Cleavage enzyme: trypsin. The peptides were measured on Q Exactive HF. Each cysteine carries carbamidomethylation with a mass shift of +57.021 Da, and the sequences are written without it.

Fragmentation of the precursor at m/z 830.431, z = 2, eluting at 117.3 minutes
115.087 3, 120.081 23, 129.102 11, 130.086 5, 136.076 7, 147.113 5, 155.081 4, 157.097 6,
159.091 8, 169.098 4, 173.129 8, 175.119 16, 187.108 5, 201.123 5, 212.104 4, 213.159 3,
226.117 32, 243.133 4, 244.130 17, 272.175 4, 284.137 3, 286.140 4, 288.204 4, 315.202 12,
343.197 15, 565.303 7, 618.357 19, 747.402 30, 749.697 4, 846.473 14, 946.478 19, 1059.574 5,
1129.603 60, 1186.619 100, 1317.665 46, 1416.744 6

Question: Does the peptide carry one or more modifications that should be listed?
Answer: Modifications to report: none.

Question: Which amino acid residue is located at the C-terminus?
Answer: R (arginine).

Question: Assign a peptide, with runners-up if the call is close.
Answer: GSVVMGPWVEGSVVTR
Reliability: confident

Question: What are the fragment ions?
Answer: 1186.619 (y11), 1129.603 (y10), 1317.665 (y12), 226.117 (b3-H2O), 747.402 (y7), 618.357 (y6), 244.130 (b3), 175.119 (y1), 343.197 (b4), 846.473 (y8), 315.202 (a4), 173.129 (VT-CO internal), 159.091 (imm W), 565.303 (y10²⁺), 1416.744 (y13), 201.123 (VT internal), 187.108 (SV internal), 286.140 (VEG internal), 155.081 (GP internal), 169.098 (SV-H2O internal)

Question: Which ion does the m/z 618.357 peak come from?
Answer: The peak at m/z 618.357 is assigned to y6, which represents the last 6 residues (GSVVTR), charge 1+.

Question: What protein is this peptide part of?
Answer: Vitamin K-dependent protein Z (Proz, Q9CQW3), residues 343 to 358.